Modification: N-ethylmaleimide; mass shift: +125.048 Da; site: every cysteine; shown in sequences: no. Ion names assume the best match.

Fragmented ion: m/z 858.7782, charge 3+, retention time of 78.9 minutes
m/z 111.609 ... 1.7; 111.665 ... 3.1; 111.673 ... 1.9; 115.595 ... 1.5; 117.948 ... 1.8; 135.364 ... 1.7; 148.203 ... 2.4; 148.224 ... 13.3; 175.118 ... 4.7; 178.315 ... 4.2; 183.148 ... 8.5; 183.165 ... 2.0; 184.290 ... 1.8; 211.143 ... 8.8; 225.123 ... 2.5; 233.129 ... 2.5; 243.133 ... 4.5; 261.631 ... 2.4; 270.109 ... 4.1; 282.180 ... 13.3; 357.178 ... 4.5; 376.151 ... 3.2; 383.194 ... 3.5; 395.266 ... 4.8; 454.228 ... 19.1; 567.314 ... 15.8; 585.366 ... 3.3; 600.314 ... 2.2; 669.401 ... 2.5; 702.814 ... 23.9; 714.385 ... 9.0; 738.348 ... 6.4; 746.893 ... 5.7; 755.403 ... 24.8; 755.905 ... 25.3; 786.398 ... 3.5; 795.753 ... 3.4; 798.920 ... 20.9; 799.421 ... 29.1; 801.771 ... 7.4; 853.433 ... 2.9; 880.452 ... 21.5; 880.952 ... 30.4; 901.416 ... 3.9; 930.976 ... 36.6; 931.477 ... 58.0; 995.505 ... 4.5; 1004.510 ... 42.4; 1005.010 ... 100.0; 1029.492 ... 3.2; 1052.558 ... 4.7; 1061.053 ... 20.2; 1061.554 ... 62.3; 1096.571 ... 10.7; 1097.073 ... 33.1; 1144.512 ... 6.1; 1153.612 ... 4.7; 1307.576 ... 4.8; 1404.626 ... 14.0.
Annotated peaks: 175.118 -> y1, 585.366 -> y5, 755.403 -> y14^2, 798.920 -> y15^2, 880.452 -> y16^2, 1004.510 -> y18^2, 1061.053 -> y19^2, 1096.571 -> y20^2, 270.109 -> b3, 383.194 -> b4, 454.228 -> b5, 567.314 -> b6, 714.385 -> b7, 746.893 -> y14-17^2, 995.505 -> y18-18^2, 282.180 -> internal-PLA, 395.266 -> internal-PLAL, 755.905 -> y14^2 isotope, 799.421 -> y15^2 isotope, 880.952 -> y16^2 isotope, 1005.010 -> y18^2 isotope
Matches:
1. GDPLALFTYSPPSSSSRPEPLTVR (prob. 90%)
Modified residues: none
Molecular formula: C115H180N30O37
Calculated mass: 2573.3126 Da
Precursor mass error: +0.1 ppm
Bond coverage: 10 of 23
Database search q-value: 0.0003
From protein: Nicotinamide N-methyltransferase (FGENESH: predicted gene_3.469, A0A0K3CBZ5)
Organism: Rhodotorula toruloides
Precursor neutral mass: 2573.313 Da
Apparently also in the isolation window: ELAPYDQDWYYVR, charge 2, m/z 859.40; its peaks: 243.133 -> b2, 600.314 -> y4, 786.398 -> y5, 901.416 -> y6, 1144.512 -> y8, 1307.576 -> y9, 1404.626 -> y10

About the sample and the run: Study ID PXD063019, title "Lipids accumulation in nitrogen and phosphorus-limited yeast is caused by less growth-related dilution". Species listed for the study: Yarrowia lipolytica and Rhodotorula toruloides. Recorded for this sample: strain: IFO0880; material: cells; method: label-free data-dependent acquisition, Orbitrap Fusion Lumos. Proteins were cut into peptides with trypsin. Fragmented by HCD.